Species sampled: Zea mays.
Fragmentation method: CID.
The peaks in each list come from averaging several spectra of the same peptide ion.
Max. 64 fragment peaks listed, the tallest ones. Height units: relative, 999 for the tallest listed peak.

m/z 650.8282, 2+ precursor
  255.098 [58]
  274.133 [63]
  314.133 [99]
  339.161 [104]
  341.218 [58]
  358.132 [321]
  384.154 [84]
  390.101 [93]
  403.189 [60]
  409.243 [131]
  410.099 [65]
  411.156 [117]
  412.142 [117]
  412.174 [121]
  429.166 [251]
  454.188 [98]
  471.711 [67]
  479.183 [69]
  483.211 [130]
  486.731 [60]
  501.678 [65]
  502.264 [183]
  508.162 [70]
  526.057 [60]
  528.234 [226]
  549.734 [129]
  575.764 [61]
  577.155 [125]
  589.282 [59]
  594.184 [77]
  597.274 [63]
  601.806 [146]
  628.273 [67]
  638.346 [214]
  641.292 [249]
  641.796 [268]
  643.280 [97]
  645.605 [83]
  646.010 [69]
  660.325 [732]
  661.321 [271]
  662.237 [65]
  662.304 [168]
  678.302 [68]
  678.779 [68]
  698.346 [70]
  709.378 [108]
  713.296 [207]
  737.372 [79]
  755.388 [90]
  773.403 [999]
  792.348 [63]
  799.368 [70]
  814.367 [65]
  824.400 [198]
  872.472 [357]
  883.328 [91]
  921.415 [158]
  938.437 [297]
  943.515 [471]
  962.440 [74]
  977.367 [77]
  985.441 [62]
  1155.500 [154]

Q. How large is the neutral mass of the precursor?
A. 1299.642 Da, from (m/z − 1.00728) × 2.

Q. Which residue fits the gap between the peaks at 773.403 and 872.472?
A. The distance between the peaks is 99.069, which fits the residue mass of valine (V), 99.068.

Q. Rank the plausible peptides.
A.
1. DGGQAVLGTPTER (prob. 99%)

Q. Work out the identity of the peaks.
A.
341.218  AVLG internal
358.132  b4
411.156  b5-H2O
412.142  b5-NH3
429.166  b5
502.264  y4
528.234  b6
660.325  y6
661.321  y6 13C
698.346  b8
755.388  y7-H2O
773.403  y7
799.368  b9
872.472  y8
943.515  y9